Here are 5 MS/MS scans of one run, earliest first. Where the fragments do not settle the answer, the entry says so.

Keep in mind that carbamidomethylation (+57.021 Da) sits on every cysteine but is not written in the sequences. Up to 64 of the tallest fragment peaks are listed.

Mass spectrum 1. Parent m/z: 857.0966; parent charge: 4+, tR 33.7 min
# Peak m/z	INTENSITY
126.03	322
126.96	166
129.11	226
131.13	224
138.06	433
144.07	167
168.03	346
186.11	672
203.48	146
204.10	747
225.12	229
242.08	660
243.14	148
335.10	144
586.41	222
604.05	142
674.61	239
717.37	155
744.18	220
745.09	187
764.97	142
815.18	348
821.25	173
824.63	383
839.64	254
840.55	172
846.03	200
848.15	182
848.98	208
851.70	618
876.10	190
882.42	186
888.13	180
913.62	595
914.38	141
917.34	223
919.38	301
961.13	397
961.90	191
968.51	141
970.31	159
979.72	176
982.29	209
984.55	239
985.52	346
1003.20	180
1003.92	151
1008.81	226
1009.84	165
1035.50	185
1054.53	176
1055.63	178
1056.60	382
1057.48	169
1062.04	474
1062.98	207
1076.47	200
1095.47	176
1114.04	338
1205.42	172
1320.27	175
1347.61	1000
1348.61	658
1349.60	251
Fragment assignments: 242.08 = b_2 | 1062.04 = y_27+++ | 961.13 = y_24+++ | 815.18 = y_7 | 168.03 = y_2++ | 919.38 = y_15++ | 839.64 = y_14++ | 225.12 = b_2-NH3 or y_3++ | 586.41 = y_4 | 744.18 = y_6 | 1076.47 = y_9 | 1320.27 = y_11 | 1205.42 = y_10 | 717.37 = y_12++ | 335.10 = y_2
Rank 1: IQCAAGYEQSEHNVCQ[Deamidated]DIDECTAGTHNCR isolated at M+1
ID confidence: 70%
Could also be: IQ[Deamidated]CAAGYEQSEHNVCQDIDECTAGTHNCR isolated at M+1 (5%)

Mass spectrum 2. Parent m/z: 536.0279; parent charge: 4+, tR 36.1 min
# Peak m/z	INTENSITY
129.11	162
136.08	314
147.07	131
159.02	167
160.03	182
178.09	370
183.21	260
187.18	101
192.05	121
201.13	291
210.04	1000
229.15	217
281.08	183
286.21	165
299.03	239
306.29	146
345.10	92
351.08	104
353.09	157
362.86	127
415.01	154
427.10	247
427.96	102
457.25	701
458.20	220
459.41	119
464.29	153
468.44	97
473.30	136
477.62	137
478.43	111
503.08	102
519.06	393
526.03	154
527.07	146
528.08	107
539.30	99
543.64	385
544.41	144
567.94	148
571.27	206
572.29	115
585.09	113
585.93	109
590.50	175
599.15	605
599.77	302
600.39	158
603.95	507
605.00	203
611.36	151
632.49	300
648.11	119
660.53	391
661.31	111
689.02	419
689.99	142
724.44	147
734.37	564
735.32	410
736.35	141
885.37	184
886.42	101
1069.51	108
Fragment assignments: 457.25 = y_4 | 599.15 = b_10++ | 734.37 = y_6 | 136.08 = Imm-Y | 458.20 = y_4 iso1 | 229.15 = y_4++ | 571.27 = y_5 | 590.50 = b_10-H2O++ | 286.21 = y_5++ or y_2-NH3 | 129.11 = a_1 | 464.29 = b_4 | 611.36 = b_5 | 724.44 = b_6 | 306.29 = b_5++ | 362.86 = b_6++ | 648.11 = b_11++ | 1069.51 = b_9 | 351.08 = b_3
Rank 1: RGHLFLQ[Deamidated]TDQPIYNPGQR
ID confidence: 80%
Could also be: RGHLFLQTDQ[Deamidated]PIYNPGQR (10%)
These differ only in where the modification sits.

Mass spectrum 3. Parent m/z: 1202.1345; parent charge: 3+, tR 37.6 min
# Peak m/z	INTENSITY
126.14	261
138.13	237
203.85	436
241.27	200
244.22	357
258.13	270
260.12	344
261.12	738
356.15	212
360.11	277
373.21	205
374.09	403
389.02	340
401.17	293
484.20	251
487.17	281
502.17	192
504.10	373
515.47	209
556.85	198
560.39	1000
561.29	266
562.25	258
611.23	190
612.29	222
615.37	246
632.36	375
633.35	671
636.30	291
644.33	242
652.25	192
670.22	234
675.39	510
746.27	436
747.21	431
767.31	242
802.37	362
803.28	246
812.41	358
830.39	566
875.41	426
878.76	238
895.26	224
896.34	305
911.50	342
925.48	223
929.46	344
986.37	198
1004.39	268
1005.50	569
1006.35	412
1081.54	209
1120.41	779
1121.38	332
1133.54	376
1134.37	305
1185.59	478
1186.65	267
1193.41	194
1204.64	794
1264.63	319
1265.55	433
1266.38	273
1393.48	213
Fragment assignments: 261.12 = y_2 | 746.27 = y_7 | 875.41 = y_8 | 1133.54 = y_10 | 632.36 = y_6 | 504.10 = b_4 | 260.12 = b_2 | 389.02 = b_3 | 1264.63 = y_11 | 1134.37 = y_10 iso1 | 487.17 = b_4-NH3 | 360.11 = y_3 | 1004.39 = y_9 or b_17-H2O++ | 561.29 = y_5 | 895.26 = b_7 | 1393.48 = y_12 | 986.37 = y_9-H2O
Rank 1: MQEDEFDQGN[Deamidated]QEQEDNSNAEMEEENASNVNK isolated at M+1
ID confidence: 35%
Could also be: MQEDEFDQGNQEQEDN[Deamidated]SNAEMEEENASNVNK isolated at M+1 (35%)

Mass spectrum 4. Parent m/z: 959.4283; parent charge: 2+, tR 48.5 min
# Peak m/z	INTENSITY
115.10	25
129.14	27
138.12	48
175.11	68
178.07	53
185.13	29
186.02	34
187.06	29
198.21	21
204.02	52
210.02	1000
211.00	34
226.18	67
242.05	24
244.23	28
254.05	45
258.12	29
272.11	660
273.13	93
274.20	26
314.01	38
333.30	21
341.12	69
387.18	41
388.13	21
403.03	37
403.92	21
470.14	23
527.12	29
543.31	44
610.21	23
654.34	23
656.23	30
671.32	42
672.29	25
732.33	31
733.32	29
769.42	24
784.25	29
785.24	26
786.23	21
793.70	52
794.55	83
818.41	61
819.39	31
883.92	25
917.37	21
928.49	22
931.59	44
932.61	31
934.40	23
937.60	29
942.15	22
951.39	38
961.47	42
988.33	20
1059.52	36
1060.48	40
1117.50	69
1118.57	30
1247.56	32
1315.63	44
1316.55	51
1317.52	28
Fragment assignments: 272.11 = y_2 | 1117.50 = y_10 | 818.41 = y_7 | 254.05 = y_2-H2O | 931.59 = y_8 | 543.31 = y_5 | 671.32 = y_6 | 387.18 = y_3 | 1060.48 = y_9 | 314.01 = b_3-H2O | 186.02 = b_2-NH3 | 1247.56 = b_11 | 932.61 = y_8 iso1 | 819.39 = y_7 iso1 | 1118.57 = y_10 iso1 | 784.25 = b_7-NH3 | 185.13 = b_2-H2O
Rank 1: N[Deamidated]SEPQDEGELFQGVDPR
ID confidence: 75%
Could also be: NSEPQ[Deamidated]DEGELFQGVDPR (15%)
These differ only in where the modification sits.
From protein: Neurosecretory protein VGF (VGF, O15240)

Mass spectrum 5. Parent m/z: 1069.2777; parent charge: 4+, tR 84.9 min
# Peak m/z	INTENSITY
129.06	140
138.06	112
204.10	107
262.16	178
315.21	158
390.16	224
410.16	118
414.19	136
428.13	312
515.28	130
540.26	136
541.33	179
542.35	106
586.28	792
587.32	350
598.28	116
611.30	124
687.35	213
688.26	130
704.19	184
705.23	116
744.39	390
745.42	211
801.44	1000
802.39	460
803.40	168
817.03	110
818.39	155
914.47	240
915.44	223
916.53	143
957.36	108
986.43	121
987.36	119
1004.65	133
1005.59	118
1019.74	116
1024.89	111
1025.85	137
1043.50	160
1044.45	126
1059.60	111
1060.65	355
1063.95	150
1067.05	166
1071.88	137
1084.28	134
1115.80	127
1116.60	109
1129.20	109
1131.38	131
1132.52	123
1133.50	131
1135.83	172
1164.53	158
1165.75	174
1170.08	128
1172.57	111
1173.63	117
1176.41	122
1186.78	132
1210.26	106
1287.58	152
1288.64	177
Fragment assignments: 801.44 = y_8 | 586.28 = y_5 | 802.39 = y_8 iso1 | 744.39 = y_7 | 587.32 = y_5 iso1 | 428.13 = b_4 | 914.47 = y_9 | 390.16 = y_3 | 687.35 = y_6 | 745.42 = y_7 iso1 | 704.19 = b_6 | 541.33 = b_5 | 262.16 = y_2 | 1165.75 = b_22-H2O++ | 1043.50 = y_10 | 315.21 = b_3 | 818.39 = b_7 | 1287.58 = y_12 | 1044.45 = y_10 iso1 | 986.43 = b_8-H2O | 410.16 = b_4-H2O | 1172.57 = y_11
Rank 1: Q[Deamidated]GQIIYNWQGAQSTQDEVAASAILTAQLDEELGGTPVQSR
ID confidence: 50%
Could also be: QGQ[Deamidated]IIYNWQGAQSTQDEVAASAILTAQLDEELGGTPVQSR (35%)
These differ only in where the modification sits.
From protein: Gelsolin (GSN, P06396)

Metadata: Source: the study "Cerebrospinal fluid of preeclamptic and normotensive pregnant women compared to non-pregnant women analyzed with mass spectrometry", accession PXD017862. This one is from Homo sapiens. The sample: material: cerebrospinal fluid; clinical group: non-pregnant. Cleaved with trypsin. Instrument used: Orbitrap Fusion Lumos. Fragmentation used: HCD. Low-resolution MS/MS; allow 0.5 m/z on fragment masses.